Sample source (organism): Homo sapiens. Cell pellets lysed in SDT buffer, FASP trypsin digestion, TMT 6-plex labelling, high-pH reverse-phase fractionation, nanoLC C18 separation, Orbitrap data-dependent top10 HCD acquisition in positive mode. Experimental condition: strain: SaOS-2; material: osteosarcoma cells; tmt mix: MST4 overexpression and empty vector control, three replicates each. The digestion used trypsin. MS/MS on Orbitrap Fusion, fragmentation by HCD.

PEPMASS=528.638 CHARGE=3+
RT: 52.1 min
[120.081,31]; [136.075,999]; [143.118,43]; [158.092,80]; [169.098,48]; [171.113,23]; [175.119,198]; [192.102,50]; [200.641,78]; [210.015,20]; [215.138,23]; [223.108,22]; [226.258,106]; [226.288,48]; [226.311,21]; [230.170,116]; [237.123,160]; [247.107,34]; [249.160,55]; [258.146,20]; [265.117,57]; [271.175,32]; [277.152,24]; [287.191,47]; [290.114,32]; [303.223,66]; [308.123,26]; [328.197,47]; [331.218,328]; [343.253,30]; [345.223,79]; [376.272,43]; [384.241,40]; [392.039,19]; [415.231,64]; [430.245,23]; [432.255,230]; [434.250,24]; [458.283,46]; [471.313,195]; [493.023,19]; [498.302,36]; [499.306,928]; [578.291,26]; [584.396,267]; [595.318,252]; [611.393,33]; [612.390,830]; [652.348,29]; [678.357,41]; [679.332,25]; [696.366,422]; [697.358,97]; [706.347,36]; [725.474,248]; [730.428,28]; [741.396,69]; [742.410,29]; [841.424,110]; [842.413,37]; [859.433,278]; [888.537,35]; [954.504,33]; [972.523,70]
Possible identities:
#1 (+229.16)-TPAILYTYSGLR | 0.99
Modifications: a TMT 6/10/11-plex tag on the N-terminus
Theoretical neutral mass: 1582.8922 Da
Bond coverage: 9 of 11
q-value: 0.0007
From protein: Cleavage and polyadenylation specificity factor subunit 7 (CPSF7, Q8N684)
Position in protein: 67-78
Organism: Homo sapiens
Stretches of unproven order: P2-A3, G10-L11
Peak identities:
imm Y 136.075
b3 499.306
b4 612.390
y6 696.366
b1 331.218
y7 859.433
a4 584.396
y5 595.318
b5 725.474
y4 432.255
y1 175.119
a3 471.313
internal-YT-CO 237.123
intact tag 230.170
y7-H2O 841.424
y1-NH3 158.092
y3 345.223
a1 303.223
y4-NH3 415.231
internal-YT 265.117
internal-LY-CO 249.160
internal-PA 169.098
y3-NH3 328.197
internal-GL-CO 143.118
y6-H2O 678.357
b6 888.537
internal-YT-H2O 247.107
y8-H2O 954.504
y2-NH3 271.175
internal-YSG-H2O 290.114
y5-NH3 578.291
internal-YSG 308.123
internal-LY 277.152
internal-GL 171.113
internal-SGL 258.146